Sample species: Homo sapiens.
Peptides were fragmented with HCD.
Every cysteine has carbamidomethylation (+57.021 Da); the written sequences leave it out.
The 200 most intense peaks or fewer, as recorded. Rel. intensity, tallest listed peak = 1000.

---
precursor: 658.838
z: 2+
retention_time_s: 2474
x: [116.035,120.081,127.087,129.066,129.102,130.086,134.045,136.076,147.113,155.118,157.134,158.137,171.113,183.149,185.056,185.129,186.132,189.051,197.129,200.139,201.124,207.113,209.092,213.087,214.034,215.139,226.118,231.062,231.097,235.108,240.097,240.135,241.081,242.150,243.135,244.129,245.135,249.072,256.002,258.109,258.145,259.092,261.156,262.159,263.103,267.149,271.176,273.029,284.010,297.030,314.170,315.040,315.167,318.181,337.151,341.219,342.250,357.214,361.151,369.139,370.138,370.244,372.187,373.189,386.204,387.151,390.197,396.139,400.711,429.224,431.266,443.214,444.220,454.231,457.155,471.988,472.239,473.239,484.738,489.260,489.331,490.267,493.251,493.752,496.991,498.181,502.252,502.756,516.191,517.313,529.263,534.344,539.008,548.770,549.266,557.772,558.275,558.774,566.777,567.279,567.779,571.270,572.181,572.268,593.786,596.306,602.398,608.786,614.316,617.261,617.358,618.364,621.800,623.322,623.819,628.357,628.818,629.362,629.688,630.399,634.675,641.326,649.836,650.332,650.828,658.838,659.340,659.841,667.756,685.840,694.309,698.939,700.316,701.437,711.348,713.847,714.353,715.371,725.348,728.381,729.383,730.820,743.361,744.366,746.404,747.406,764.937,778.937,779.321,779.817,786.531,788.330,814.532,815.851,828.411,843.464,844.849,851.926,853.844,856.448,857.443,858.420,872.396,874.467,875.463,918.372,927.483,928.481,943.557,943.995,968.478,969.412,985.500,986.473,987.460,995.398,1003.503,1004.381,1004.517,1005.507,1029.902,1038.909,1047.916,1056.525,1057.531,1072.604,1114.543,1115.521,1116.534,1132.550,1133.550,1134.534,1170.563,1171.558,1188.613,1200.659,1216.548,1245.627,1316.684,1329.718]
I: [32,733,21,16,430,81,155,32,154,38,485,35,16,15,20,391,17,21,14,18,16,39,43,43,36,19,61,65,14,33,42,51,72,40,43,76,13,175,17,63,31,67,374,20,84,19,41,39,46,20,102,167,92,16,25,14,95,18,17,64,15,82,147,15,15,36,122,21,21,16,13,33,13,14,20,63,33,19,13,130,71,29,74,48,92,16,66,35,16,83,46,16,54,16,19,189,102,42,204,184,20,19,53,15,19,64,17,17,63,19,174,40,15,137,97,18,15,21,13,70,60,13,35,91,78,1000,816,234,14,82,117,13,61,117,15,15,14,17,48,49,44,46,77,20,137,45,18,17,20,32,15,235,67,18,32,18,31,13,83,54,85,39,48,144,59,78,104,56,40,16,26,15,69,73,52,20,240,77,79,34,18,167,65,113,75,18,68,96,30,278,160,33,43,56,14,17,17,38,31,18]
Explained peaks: 147.11 -> y1 +K, 261.16 -> y2 +N, 390.20 -> y3 +E, 489.26 -> y4 +V, 617.36 -> y5 +K, 746.40 -> y6 +E, 874.47 -> y7 +Q, 1003.50 -> y8 +E, 502.25 -> y8++, 1132.55 -> y9 +E, 566.78 -> y9++, 1245.63 -> y10 +L, 623.32 -> y10++, 185.13 -> b2 +AL, 314.17 -> b3 +E, 443.21 -> b4 +E, 571.27 -> b5 +Q, 700.32 -> b6 +E, 828.41 -> b7 +K, 927.48 -> b8 +V, 1056.53 -> b9 +E, 1170.56 -> b10 +N, 129.10 -> y1-H2O, 130.09 -> y1-NH3, 244.13 -> y2-NH3, 372.19 -> y3-H2O, 472.24 -> y4-NH3, 856.45 -> y7-H2O, 857.44 -> y7-NH3, 429.22 -> y7-NH3++, 985.50 -> y8-H2O, 986.47 -> y8-NH3, 493.25 -> y8-H2O++, 1114.54 -> y9-H2O, 1115.52 -> y9-NH3, 557.77 -> y9-H2O++, 614.32 -> y10-H2O++, 157.13 -> a2, 649.84 -> p-H2O++, 650.33 -> p-NH3++, 658.84 -> p++, 215.14 -> internal LE-CO, 231.10 -> internal EE-CO, 240.10 -> internal EQ-H2O, 240.14 -> internal EK-H2O, 241.08 -> internal EE-H2O, 243.14 -> internal LE, 258.11 -> internal EQ, 258.15 -> internal EK, 259.09 -> internal EE, 357.21 -> internal EKV, 369.14 -> internal EEQ-H2O, 386.20 -> internal QEK, 387.15 -> internal EEQ, 516.19 -> internal EEQE, 158.14 -> a2 13C, 186.13 -> b2 13C, 245.14 -> y2-NH3 13C, 262.16 -> y2 13C, 373.19 -> y3-H2O 13C, 444.22 -> b4 13C, 473.24 -> y4-NH3 13C, 490.27 -> y4 13C, 493.75 -> y8-H2O++ 13C, 502.76 -> y8++ 13C, 558.28 -> y9-H2O++ 13C, 558.77 -> y9-H2O++ 13C2, 567.28 -> y9++ 13C, 567.78 -> y9++ 13C2, 618.36 -> y5 13C, 623.82 -> y10++ 13C, 650.83 -> p-NH3++ 13C, 659.34 -> p++ 13C, 659.84 -> p++ 13C2, 747.41 -> y6 13C, 875.46 -> y7 13C, 928.48 -> b8 13C, 1057.53 -> b9 13C, 1116.53 -> y9-NH3 13C, 1133.55 -> y9 13C, 1171.56 -> b10 13C
Peptide: ALEEQEKVENK
Confidence in the match: 99%
Close rivals: nothing close
Mods: none | Molecular formula: C55H93N15O22 | Monoisotopic mass: 1315.6620 Da | Matched intensity: 62% | Backbone bonds with an ion: 10 of 10 | Species: Homo sapiens | Observed mass: 1315.661 Da | Residues the ladder does not order: none